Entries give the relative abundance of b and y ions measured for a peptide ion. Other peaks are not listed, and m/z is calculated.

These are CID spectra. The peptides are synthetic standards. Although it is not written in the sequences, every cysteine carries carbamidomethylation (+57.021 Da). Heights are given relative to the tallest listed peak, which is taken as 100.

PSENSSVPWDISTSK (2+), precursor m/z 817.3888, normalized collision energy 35
picco 234.145 int. 0.2 = y2
picco 314.135 int. 2.1 = b3
picco 335.193 int. 1.1 = y3
picco 422.225 int. 4.7 = y4
picco 428.178 int. 3.6 = b4
picco 467.237 int. 0.2 = y8(2+)
picco 515.210 int. 4.1 = b5
picco 535.309 int. 7.5 = y5
picco 560.288 int. 0.1 = y10(2+)
picco 602.242 int. 1.8 = b6
picco 650.336 int. 3.4 = y6
picco 701.310 int. 9.9 = b7
picco 725.346 int. 0.5 = y13(2+)
picco 768.862 int. 0.9 = y14(2+)
picco 798.363 int. 0.8 = b8
picco 836.415 int. 1.6 = y7
picco 933.468 int. 100.0 = y8
picco 984.442 int. 1.1 = b9
picco 1032.536 int. 9.8 = y9
picco 1099.469 int. 3.8 = b10
picco 1119.568 int. 8.1 = y10
picco 1206.600 int. 4.5 = y11
picco 1212.553 int. 2.7 = b11
picco 1299.585 int. 0.5 = b12
picco 1320.643 int. 3.6 = y12
picco 1400.633 int. 0.4 = b13
picco 1449.686 int. 1.4 = y13
picco 1487.665 int. 0.4 = b14
picco 1536.718 int. 1.0 = y14

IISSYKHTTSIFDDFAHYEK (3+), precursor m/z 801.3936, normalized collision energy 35
picco 227.175 int. 1.0 = b2
picco 276.155 int. 2.1 = y2
picco 288.642 int. 1.3 = y4(2+)
picco 314.207 int. 2.2 = b3
picco 324.161 int. 1.1 = y5(2+)
picco 397.695 int. 3.1 = y6(2+)
picco 401.239 int. 0.9 = b4
picco 415.232 int. 2.3 = b7(2+)
picco 439.219 int. 6.4 = y3
picco 455.209 int. 9.2 = y7(2+)
picco 512.722 int. 2.3 = y8(2+)
picco 516.280 int. 2.3 = b9(2+)
picco 559.796 int. 7.4 = b10(2+)
picco 564.303 int. 5.2 = b5
picco 576.278 int. 8.6 = y4
picco 586.256 int. 9.3 = y9(2+)
picco 616.338 int. 5.2 = b11(2+)
picco 647.315 int. 9.3 = y5
picco 686.314 int. 10.0 = y11(2+)
picco 689.872 int. 5.9 = b12(2+)
picco 692.398 int. 9.2 = b6
picco 736.838 int. 13.6 = y12(2+)
picco 747.385 int. 8.4 = b13(2+)
picco 787.362 int. 6.1 = y13(2+)
picco 794.383 int. 10.6 = y6
picco 829.457 int. 1.8 = b7
picco 855.892 int. 19.6 = y14(2+)
picco 909.410 int. 14.8 = y7
picco 913.952 int. 4.9 = b16(2+)
picco 919.939 int. 4.0 = y15(2+)
picco 930.504 int. 4.7 = b8
picco 982.481 int. 16.4 = b17(2+)
picco 1024.437 int. 22.6 = y8
picco 1031.552 int. 6.5 = b9
picco 1044.987 int. 10.3 = y17(2+)
picco 1088.503 int. 100.0 = y18(2+)
picco 1118.584 int. 3.4 = b10
picco 1128.534 int. 19.4 = b19(2+)
picco 1145.045 int. 2.8 = y19(2+)
picco 1171.505 int. 37.1 = y9
picco 1231.668 int. 5.9 = b11
picco 1284.589 int. 3.3 = y10
picco 1371.622 int. 6.1 = y11
picco 1472.669 int. 1.1 = y12
picco 1710.776 int. 0.8 = y14
picco 1826.896 int. 0.3 = b16

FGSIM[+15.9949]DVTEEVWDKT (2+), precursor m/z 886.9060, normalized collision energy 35
picco 248.160 int. 1.1 = y2
picco 292.129 int. 3.6 = b3
picco 363.187 int. 14.8 = y3
picco 405.213 int. 3.6 = b4
picco 504.238 int. 0.9 = y8(2+)
picco 549.267 int. 72.8 = y4
picco 552.249 int. 5.5 = b5
picco 611.285 int. 0.7 = y10(2+)
picco 648.335 int. 29.1 = y5
picco 667.276 int. 12.6 = b6
picco 684.803 int. 8.5 = y11(2+)
picco 741.345 int. 10.3 = y12(2+)
picco 766.344 int. 22.0 = b7
picco 777.378 int. 30.9 = y6
picco 784.861 int. 3.7 = y13(2+)
picco 813.372 int. 5.1 = y14(2+)
picco 827.377 int. 5.7 = b14(2+)
picco 867.392 int. 5.6 = b8
picco 906.420 int. 23.9 = y7
picco 996.434 int. 10.5 = b9
picco 1007.468 int. 100.0 = y8
picco 1106.536 int. 27.5 = y9
picco 1125.477 int. 17.0 = b10
picco 1221.563 int. 50.1 = y10
picco 1224.545 int. 51.0 = b11
picco 1368.599 int. 52.6 = y11
picco 1410.625 int. 18.7 = b12
picco 1481.683 int. 3.6 = y12
picco 1525.651 int. 26.6 = b13
picco 1568.715 int. 1.6 = y13
picco 1625.736 int. 0.7 = y14
picco 1653.746 int. 0.1 = b14